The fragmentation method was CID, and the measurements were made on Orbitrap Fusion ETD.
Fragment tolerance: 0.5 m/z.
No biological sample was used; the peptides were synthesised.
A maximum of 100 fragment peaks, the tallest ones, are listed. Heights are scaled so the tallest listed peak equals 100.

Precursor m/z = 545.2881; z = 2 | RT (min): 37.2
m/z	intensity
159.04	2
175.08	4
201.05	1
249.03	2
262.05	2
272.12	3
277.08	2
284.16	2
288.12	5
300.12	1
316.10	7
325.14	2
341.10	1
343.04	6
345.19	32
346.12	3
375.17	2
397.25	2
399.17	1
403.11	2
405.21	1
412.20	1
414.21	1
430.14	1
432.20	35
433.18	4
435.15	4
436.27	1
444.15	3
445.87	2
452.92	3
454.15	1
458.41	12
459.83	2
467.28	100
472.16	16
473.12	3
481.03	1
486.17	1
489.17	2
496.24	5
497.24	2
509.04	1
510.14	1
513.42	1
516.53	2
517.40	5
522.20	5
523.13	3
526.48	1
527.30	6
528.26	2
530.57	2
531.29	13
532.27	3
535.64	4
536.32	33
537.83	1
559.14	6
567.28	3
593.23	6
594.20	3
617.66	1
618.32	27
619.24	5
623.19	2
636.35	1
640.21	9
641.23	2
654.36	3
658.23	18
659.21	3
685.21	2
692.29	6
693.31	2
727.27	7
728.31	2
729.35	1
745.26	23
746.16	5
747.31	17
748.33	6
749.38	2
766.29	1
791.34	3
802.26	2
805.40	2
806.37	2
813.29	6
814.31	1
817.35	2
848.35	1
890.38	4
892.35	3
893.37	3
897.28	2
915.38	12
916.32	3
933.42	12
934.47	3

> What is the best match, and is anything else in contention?
GVWESVSGLR
P(correct): 99%

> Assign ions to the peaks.
175.08 y1, 288.12 y2, 345.19 y3, 432.20 y4, 531.29 y5, 618.32 y6, 747.31 y7, 933.42 y8, 467.28 y8 2+, 343.04 b3, 472.16 b4, 559.14 b5, 658.23 b6, 745.26 b7, 802.26 b8, 915.38 b9, 458.41 y8-H2O 2+, 640.21 b6-H2O, 727.27 b7-H2O, 897.28 b9-H2O, 444.15 a4, 536.32 p-H2O 2+, 433.18 y4 M+1, 473.12 b4 M+1, 532.27 y5 M+1, 619.24 y6 M+1, 641.23 b6-H2O M+1, 659.21 b6 M+1, 728.31 b7-H2O M+1, 746.16 b7 M+1, 748.33 y7 M+1, 934.47 y8 M+1

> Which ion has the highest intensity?
The peak at m/z 467.28 belongs to y8 2+, i.e. the last 8 residues (WESVSGLR), charge 2+.

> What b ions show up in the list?
b3, b4, b5, b6, b7, b8 and b9.

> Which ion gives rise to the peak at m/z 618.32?
Ion: y6. m/z: 618.32. Corresponds to the last 6 residues (SVSGLR), charge 1+.